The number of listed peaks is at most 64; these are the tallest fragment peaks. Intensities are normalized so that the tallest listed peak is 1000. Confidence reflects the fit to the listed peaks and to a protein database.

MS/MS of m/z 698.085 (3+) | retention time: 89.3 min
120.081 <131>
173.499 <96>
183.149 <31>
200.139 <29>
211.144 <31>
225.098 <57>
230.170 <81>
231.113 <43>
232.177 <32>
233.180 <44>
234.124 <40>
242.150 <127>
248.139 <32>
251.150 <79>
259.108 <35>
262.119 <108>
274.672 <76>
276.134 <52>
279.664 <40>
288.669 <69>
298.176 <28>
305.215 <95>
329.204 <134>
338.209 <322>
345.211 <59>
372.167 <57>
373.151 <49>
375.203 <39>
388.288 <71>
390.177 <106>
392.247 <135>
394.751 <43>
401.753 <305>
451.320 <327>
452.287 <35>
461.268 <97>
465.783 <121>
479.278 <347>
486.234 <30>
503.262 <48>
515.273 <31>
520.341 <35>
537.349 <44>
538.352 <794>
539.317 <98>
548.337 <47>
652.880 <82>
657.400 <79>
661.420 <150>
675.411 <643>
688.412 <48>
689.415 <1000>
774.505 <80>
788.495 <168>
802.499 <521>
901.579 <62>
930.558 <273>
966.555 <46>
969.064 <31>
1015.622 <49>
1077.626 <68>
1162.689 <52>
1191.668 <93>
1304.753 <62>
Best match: (tmtpro)-SSPLIQFNLLHSK(tmtpro)
Confidence: high, 99%
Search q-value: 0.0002; Taxon: Rattus norvegicus; Precursor neutral mass: 2091.233 Da; Residues the ladder does not order: P3-L4
Interpreted peaks:
F immonium	120.081
internal PL-CO	183.149
internal PL	211.144
internal HS	225.098
internal FN-CO	234.124
internal IQ	242.150
internal QF-CO	248.139
internal LH	251.150
internal FN	262.119
internal QF	276.134
internal SPL	298.176
intact tag	305.215
y3-H2O++	329.204
y3++	338.209
internal FNL	375.203
internal QFN	390.177
b1+	392.247
y4++	394.751
y1+	451.320
internal PLIQ	452.287
b2-H2O+	461.268
b2+	479.278
internal IQFN	503.262
y2-H2O+	520.341
y2+	538.352
a3+	548.337
y3-H2O+	657.400
a4+	661.420
y3+	675.411
b4+	689.415
a5+	774.505
y4+	788.495
b5+	802.499
y5+	901.579
b6+	930.558
y6+	1015.622
b7+	1077.626
y7+	1162.689
b8+	1191.668
b9+	1304.753

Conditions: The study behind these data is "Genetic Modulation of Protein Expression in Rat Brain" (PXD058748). Sample from Rattus norvegicus. Experimental condition: material: whole brain. The peptides come from proteins digested with trypsin. Note that the data were acquired on Orbitrap Fusion with HCD fragmentation.